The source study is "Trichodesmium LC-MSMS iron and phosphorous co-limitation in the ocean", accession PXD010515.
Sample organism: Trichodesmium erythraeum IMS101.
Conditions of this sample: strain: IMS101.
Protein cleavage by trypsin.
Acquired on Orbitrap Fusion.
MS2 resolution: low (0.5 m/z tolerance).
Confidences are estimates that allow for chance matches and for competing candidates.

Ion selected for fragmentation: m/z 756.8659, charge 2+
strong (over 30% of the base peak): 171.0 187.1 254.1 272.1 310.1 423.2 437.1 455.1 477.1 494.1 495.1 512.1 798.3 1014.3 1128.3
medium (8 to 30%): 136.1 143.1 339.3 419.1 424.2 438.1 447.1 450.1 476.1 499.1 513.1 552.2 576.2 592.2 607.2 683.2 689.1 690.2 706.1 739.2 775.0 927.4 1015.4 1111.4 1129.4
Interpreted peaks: 310.1: y2 | 423.2: y3 | 552.2: y4 | 683.2: y5 | 798.3: y6 | 927.4: y7 | 1014.3: y8 | 1128.3: y9 | 171.0: b2 | 272.1: b3 | 499.1: b5 | 1111.4: y9-NH3 | 254.1: b3-H2O | 143.1: a2 | 136.1: immonium Y | 1015.4: y8+i | 1129.4: y9+i
Likeliest peptide: VATLNSEDMEIYK
Reliability: almost certain, 99%
PTMs: none; Theoretical neutral mass: 1511.7178 Da; Share of listed intensity explained: 44%; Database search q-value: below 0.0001; Source protein: Sulfotransferase (Tery_1486, Q115Q0); Location: 205-217; Species: Trichodesmium erythraeum; Observed mass: 1511.717 Da